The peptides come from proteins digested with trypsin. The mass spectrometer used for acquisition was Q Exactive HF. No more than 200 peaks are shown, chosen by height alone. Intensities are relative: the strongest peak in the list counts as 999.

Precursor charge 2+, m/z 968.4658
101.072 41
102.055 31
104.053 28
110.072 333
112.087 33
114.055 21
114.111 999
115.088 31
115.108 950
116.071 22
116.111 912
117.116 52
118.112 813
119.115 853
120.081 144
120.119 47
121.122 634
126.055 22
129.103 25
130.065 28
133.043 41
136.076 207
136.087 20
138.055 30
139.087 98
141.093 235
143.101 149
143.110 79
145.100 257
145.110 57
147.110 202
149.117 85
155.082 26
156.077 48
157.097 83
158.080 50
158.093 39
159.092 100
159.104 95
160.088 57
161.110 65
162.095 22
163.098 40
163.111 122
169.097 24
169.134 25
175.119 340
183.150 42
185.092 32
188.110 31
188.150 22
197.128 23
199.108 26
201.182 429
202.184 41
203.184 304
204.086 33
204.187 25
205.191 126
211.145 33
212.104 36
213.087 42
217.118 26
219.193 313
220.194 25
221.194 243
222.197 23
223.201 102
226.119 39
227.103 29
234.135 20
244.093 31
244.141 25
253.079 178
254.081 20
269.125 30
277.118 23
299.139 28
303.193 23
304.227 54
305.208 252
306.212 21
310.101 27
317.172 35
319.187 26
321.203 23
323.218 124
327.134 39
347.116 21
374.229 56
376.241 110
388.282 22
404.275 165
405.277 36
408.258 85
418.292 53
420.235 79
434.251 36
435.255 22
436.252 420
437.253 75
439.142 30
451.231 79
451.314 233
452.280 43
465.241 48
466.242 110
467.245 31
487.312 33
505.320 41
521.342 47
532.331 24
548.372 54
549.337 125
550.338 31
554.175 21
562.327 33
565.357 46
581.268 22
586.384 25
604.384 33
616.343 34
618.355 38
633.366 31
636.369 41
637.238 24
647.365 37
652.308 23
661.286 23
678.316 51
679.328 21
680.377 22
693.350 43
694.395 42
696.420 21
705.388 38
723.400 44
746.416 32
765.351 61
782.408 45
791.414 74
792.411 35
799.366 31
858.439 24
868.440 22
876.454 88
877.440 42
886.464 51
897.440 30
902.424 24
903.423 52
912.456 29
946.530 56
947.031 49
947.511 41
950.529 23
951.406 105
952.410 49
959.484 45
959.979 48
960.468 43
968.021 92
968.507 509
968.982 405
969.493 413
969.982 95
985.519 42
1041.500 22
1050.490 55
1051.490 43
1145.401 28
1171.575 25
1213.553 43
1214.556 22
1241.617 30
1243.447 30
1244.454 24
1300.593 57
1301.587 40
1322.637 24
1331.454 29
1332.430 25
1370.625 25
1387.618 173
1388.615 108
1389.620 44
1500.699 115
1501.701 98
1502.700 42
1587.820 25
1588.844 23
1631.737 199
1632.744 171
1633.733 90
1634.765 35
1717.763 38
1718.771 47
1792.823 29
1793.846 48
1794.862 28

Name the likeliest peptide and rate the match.
  (itraq8)-MISSYVGENAEFER | strong, 90%

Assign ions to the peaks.
175.12 = y_1; 451.23 = y_3; 765.35 = y_6; 951.41 = y_8; 1050.49 = y_9; 1213.55 = y_10; 1300.59 = y_11; 1387.62 = y_12; 1500.70 = y_13; 436.25 = b_1; 549.34 = b_2; 636.37 = b_3; 723.40 = b_4; 886.46 = b_5; 985.52 = b_6; 1171.58 = b_8; 158.09 = y_1-NH3; 618.36 = b_3-H2O; 705.39 = b_4-H2O; 868.44 = b_5-H2O; 408.26 = a_1; 521.34 = a_2; 959.48 = precursor-H2O++; 102.06 = imm(E); 104.05 = imm(M); 112.09 = imm(R-NH3); 136.08 = imm(Y); 114.11 = reporter ion; 115.11 = reporter ion; 116.11 = reporter ion; 117.12 = reporter ion; 118.11 = reporter ion; 119.12 = reporter ion; 120.12 = reporter ion; 121.12 = reporter ion; 437.25 = b_1 iso1; 550.34 = b_2 iso1; 952.41 = y_8 iso1; 959.98 = precursor-H2O++ iso1; 1051.49 = y_9 iso1; 1214.56 = y_10 iso1; 1301.59 = y_11 iso1; 1388.62 = y_12 iso1; 1389.62 = y_12 iso2; 1501.70 = y_13 iso1; 1502.70 = y_13 iso2